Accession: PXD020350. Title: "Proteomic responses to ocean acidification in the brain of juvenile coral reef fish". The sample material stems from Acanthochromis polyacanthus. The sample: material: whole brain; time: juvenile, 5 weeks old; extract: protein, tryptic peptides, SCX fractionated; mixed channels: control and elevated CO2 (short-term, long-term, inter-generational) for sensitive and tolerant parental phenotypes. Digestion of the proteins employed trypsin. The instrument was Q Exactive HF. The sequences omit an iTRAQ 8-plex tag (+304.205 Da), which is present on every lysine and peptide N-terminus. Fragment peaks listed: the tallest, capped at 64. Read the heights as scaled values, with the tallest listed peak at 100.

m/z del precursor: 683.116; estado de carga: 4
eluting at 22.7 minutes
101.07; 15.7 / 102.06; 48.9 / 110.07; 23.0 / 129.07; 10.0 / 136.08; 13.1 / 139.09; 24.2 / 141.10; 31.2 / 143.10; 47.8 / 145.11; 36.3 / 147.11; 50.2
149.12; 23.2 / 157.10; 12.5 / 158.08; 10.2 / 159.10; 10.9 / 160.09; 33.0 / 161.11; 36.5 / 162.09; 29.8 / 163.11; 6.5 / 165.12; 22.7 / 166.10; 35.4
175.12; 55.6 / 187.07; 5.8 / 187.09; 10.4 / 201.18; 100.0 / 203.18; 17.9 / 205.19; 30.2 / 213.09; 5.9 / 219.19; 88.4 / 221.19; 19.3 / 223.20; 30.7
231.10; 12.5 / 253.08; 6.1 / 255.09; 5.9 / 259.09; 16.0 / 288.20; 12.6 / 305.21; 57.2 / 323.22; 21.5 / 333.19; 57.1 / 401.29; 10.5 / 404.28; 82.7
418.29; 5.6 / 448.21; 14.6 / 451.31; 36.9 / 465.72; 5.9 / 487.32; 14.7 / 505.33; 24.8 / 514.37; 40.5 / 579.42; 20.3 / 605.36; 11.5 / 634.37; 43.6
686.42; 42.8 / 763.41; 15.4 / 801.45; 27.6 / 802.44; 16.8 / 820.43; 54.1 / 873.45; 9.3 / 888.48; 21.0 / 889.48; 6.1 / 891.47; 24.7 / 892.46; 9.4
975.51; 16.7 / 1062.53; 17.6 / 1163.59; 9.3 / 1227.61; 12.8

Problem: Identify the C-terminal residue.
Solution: It is arginine (R).

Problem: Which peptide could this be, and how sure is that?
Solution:
1. VTEEGAAGKDTSSSN[Deamidated]GDLLLR: almost certain

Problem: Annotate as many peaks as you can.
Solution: 102.06 is immonium E, 175.12 is y1+, 288.20 is y2+, 305.21 is intact tag, 401.29 is y3+, 404.28 is b1+, 487.32 is b2-H2O+, 505.33 is b2+, 514.37 is y4+, 605.36 is internal GKD, 634.37 is b3+, 686.42 is y6+, 763.41 is b4+, 801.45 is y7+, 820.43 is b5+, 873.45 is b6-H2O+, 888.48 is y8+, 891.47 is b6+, 975.51 is y9+, 1062.53 is y10+, 1163.59 is y11+

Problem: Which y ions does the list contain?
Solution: y1, y2, y3, y4, y6, y7, y8, y9, y10 and y11.

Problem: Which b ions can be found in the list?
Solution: b1, b2, b3, b4, b5 and b6.

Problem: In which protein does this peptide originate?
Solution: Mannose-6-phosphate isomerase (A0A3Q1H414), residues 219 to 239.

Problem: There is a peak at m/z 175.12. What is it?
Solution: The m/z 175.12 peak is y1+, meaning the last residue (R), charge 1+.